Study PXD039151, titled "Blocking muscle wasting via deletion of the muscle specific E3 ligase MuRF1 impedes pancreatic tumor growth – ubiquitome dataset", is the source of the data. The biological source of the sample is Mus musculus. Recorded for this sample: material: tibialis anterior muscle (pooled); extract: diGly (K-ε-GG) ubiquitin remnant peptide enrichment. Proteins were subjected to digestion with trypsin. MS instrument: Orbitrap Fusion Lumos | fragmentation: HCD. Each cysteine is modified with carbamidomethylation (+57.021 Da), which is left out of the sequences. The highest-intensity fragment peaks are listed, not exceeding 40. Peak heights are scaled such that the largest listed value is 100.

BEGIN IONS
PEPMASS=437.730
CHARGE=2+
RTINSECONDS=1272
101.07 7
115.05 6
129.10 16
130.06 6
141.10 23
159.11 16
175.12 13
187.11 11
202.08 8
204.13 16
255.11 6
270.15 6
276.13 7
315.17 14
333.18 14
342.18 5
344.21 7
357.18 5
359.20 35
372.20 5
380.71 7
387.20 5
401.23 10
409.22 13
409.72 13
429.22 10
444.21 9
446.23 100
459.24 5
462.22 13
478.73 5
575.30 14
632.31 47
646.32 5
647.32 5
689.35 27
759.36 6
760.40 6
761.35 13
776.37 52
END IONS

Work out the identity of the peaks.
b2 115.05
y1 175.12
internal GKW 372.20
y6²⁺ 380.71
a4 401.23
y7²⁺ 409.22
y7²⁺ iso1 409.72
b4 429.22
y4 446.23
y5 632.31
y6 760.40

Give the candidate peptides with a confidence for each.
#1 GGKWPSSR [fairly confident]
Further peaks fit a co-eluting peptide: VSNLEEGK, 2+, precursor 438.23. Ions: b2 187.11, y2 204.13, y3 333.18, y4 462.22, y5 575.30, y6 689.35, y7 776.37